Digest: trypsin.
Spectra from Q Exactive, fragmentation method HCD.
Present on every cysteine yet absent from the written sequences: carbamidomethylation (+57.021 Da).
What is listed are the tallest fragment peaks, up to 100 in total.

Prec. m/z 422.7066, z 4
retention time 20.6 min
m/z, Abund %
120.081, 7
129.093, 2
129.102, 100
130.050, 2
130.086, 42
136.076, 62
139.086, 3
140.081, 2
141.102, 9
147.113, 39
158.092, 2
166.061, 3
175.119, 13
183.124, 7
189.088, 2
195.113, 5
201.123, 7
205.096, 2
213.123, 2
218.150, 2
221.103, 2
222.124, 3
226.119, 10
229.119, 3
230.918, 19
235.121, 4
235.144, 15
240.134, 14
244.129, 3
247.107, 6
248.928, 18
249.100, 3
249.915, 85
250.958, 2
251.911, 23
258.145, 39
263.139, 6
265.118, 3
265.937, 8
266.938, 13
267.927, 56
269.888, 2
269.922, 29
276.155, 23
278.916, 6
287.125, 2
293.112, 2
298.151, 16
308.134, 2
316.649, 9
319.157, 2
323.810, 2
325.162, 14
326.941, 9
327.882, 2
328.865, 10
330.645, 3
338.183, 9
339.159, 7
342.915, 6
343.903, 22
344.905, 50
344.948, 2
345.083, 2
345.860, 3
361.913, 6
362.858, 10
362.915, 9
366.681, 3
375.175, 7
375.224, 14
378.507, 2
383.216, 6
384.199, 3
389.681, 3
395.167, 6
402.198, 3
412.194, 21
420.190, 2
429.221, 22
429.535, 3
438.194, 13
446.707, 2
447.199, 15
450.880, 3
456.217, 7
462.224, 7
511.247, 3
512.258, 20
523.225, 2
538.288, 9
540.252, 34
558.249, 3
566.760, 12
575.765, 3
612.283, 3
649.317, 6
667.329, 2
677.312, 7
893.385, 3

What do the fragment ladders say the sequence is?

The 4+ precursor at m/z 422.7066 corresponds to a neutral mass of 1686.797 Da.

y series read C-terminus first; origin at water plus a proton (19.018):
y1 147.113: +128.095 = K
y2 276.155: +129.042 = E
y3 375.224: +99.069 = V
y4 538.288: +163.064 = Y
y5 667.329: +129.041 = E
Subtracting the last y ion from MH+: 1020.48 = a stretch that the mass alone does not identify

Take a proton (1.007) as the start and read the b series from the N-terminus:
b1 183.124: +182.117 = R with the terminal +26.02
b2 298.151: +115.027 = D
b3 412.194: +114.043 = N
b4 540.252: +128.058 = Q
b5 677.312: +137.060 = H
b7 893.385: +216.073 = possibly D + T, or E + S (order not shown)

Across the two ladders, b 893.385 to the complement of y 667.329: 128.10 = K

Partial sequence: [Delta:H(2)C(2)]-RDNQH[gap 216.073]KEYVEK.

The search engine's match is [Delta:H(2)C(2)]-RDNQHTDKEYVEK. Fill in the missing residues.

Gap 216.073 -> TD (216.075)
Calculated mass 1686.796 Da; observed 1686.797 Da.

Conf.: very likely
Assignments:
129.102  y1-H2O
130.086  y1-NH3
136.076  imm(Y)
147.113  y1
183.124  b1
258.145  y2-H2O
276.155  y2
298.151  b2
325.162  y5-H2O^2
330.645  b5-NH3^2
339.159  b5^2
375.224  y3
384.199  a3
389.681  b6^2
395.167  b3-NH3
412.194  b3
438.194  b7-H2O^2
447.199  b7^2
511.247  b8^2
512.258  a4
523.225  b4-NH3
538.288  y4
540.252  b4
566.760  b9-H2O^2
575.765  b9^2
649.317  y5-H2O
667.329  y5
677.312  b5
893.385  b7